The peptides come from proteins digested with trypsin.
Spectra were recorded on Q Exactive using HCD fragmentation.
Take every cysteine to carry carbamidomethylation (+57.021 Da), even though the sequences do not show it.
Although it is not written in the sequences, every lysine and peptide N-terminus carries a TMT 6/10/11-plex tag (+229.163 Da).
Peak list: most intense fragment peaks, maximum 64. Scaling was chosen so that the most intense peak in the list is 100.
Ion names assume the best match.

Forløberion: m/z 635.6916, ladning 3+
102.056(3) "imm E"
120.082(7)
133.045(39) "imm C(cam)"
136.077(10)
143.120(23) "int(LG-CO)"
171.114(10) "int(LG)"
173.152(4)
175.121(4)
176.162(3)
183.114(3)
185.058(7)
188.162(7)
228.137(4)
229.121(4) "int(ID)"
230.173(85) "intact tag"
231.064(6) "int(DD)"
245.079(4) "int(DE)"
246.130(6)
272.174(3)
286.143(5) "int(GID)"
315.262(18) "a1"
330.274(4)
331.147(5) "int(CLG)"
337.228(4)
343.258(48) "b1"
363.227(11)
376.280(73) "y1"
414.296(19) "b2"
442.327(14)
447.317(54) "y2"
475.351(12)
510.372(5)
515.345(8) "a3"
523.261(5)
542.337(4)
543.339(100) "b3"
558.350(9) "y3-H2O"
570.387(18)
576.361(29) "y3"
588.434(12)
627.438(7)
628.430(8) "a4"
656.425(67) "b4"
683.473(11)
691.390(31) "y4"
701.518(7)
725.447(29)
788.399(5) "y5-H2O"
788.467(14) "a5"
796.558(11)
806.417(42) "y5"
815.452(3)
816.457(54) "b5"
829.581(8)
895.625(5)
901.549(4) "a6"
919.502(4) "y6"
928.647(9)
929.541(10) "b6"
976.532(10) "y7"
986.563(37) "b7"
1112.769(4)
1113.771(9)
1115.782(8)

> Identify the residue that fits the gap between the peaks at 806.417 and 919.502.
A difference of 113.085 is observed; it matches leucine or isoleucine (L/I), residue mass 113.084.

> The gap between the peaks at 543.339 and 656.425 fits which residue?
The difference is 113.086, which corresponds to leucine or isoleucine (L/I), residue mass 113.084.

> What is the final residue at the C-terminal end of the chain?
The residue is lysine (K).

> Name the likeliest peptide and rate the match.
LAEICLGIDDEAK
Posterior probability: 0.99
Lower-ranked matches: none
Another precursor seems to contribute: LVQLLVK, charge 2, m/z 635.95; its peaks: b2 442.327, y2 475.351, b3 570.387, y3 588.434, b4 683.473, y4 701.518, b5 796.558, y5 829.581, b6 895.625, y6 928.647